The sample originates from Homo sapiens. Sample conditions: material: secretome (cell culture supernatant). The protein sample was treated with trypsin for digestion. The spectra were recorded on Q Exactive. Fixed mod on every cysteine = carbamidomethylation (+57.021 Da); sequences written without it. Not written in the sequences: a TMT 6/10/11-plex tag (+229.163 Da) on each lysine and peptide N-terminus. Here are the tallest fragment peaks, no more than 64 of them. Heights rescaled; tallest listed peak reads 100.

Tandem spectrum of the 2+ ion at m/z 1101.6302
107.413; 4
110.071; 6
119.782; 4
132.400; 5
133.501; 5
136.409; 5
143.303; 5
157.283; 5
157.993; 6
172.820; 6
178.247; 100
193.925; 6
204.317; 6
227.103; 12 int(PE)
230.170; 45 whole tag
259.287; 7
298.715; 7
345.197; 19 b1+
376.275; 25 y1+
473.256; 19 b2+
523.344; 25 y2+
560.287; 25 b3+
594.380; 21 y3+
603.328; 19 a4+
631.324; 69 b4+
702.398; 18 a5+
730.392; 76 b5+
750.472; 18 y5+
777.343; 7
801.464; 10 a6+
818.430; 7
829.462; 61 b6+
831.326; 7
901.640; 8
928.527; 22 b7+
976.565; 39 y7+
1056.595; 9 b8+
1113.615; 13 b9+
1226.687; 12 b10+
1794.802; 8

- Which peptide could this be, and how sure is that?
  DQSAVVVQGLPEGVAFK, almost certain, 99%

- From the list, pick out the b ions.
  b1, b2, b3, b4, b5, b6, b7, b8, b9 and b10.